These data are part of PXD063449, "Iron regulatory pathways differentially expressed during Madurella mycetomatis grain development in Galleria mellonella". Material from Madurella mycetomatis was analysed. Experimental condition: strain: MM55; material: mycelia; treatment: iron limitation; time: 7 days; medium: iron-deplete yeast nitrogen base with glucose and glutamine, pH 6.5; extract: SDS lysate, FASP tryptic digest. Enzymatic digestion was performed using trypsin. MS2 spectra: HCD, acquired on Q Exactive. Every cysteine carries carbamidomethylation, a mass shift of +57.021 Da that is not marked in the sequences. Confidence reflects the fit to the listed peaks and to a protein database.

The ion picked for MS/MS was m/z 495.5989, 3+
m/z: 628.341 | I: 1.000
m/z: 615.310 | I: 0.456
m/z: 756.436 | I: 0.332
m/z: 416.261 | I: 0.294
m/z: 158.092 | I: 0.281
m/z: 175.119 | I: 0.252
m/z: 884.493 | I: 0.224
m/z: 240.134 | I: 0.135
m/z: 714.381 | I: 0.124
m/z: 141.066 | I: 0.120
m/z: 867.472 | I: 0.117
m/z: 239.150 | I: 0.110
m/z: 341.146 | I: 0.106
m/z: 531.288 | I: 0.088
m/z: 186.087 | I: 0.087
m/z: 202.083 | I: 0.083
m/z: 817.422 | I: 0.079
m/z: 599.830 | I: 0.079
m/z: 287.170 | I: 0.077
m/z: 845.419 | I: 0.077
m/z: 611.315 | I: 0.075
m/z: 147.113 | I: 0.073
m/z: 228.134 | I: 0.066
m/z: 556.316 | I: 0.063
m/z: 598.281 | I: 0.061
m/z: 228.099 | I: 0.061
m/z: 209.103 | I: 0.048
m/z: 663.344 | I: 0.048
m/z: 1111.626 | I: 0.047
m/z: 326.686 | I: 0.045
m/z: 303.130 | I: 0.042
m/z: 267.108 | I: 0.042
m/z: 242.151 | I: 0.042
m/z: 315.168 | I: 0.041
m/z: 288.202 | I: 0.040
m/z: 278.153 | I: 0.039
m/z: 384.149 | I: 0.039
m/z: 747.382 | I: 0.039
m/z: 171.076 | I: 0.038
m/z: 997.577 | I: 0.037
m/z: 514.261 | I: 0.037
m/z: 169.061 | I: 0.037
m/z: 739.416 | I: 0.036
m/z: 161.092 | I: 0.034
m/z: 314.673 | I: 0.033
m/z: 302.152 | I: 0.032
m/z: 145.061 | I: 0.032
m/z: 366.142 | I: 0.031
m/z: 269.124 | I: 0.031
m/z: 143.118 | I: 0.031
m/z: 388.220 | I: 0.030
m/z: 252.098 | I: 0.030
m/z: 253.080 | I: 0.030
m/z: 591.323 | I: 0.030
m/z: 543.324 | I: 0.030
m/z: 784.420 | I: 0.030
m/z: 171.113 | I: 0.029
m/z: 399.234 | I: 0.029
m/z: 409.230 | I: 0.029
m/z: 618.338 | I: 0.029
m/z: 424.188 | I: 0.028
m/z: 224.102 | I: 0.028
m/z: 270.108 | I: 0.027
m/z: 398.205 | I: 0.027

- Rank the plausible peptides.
  NATSGGLQKPDQIR (prob. 0.99)

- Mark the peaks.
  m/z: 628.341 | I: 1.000 [y5]
m/z: 615.310 | I: 0.456 [none]
m/z: 756.436 | I: 0.332 [y6]
m/z: 416.261 | I: 0.294 [y3]
m/z: 158.092 | I: 0.281 [a2]
m/z: 175.119 | I: 0.252 [y1]
m/z: 884.493 | I: 0.224 [y7]
m/z: 240.134 | I: 0.135 [none]
m/z: 714.381 | I: 0.124 [none]
m/z: 141.066 | I: 0.120 [none]
m/z: 867.472 | I: 0.117 [y7-NH3]
m/z: 239.150 | I: 0.110 [none]
m/z: 341.146 | I: 0.106 [int. PDQ]
m/z: 531.288 | I: 0.088 [y4]
m/z: 186.087 | I: 0.087 [b2]
m/z: 202.083 | I: 0.083 [int. SGG]
m/z: 817.422 | I: 0.079 [none]
m/z: 599.830 | I: 0.079 [y11++]
m/z: 287.170 | I: 0.077 [none]
m/z: 845.419 | I: 0.077 [none]
m/z: 611.315 | I: 0.075 [y5-NH3]
m/z: 147.113 | I: 0.073 [none]
m/z: 228.134 | I: 0.066 [int. GGL]
m/z: 556.316 | I: 0.063 [y10++]
m/z: 598.281 | I: 0.061 [none]
m/z: 228.099 | I: 0.061 [none]
m/z: 209.103 | I: 0.048 [none]
m/z: 663.344 | I: 0.048 [none]
m/z: 1111.626 | I: 0.047 [y10]
m/z: 326.686 | I: 0.045 [none]
m/z: 303.130 | I: 0.042 [int. TSGG]
m/z: 267.108 | I: 0.042 [none]
m/z: 242.151 | I: 0.042 [int. LQ]
m/z: 315.168 | I: 0.041 [int. SGGL]
m/z: 288.202 | I: 0.040 [y2]
m/z: 278.153 | I: 0.039 [none]
m/z: 384.149 | I: 0.039 [none]
m/z: 747.382 | I: 0.039 [none]
m/z: 171.076 | I: 0.038 [none]
m/z: 997.577 | I: 0.037 [y8]
m/z: 514.261 | I: 0.037 [y4-NH3]
m/z: 169.061 | I: 0.037 [b2-NH3]
m/z: 739.416 | I: 0.036 [y6-NH3]
m/z: 161.092 | I: 0.034 [none]
m/z: 314.673 | I: 0.033 [y5++]
m/z: 302.152 | I: 0.032 [none]
m/z: 145.061 | I: 0.032 [int. SG]
m/z: 366.142 | I: 0.031 [none]
m/z: 269.124 | I: 0.031 [b3-H2O]
m/z: 143.118 | I: 0.031 [int. GL-CO]
m/z: 388.220 | I: 0.030 [none]
m/z: 252.098 | I: 0.030 [none]
m/z: 253.080 | I: 0.030 [none]
m/z: 591.323 | I: 0.030 [y11-NH3++]
m/z: 543.324 | I: 0.030 [none]
m/z: 784.420 | I: 0.030 [none]
m/z: 171.113 | I: 0.029 [int. GL]
m/z: 399.234 | I: 0.029 [y3-NH3]
m/z: 409.230 | I: 0.029 [none]
m/z: 618.338 | I: 0.029 [none]
m/z: 424.188 | I: 0.028 [none]
m/z: 224.102 | I: 0.028 [none]
m/z: 270.108 | I: 0.027 [b3-NH3]
m/z: 398.205 | I: 0.027 [none]

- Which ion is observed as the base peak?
  m/z 628.341 is assigned as y5, that is, the last 5 residues (PDQIR), charge 1+.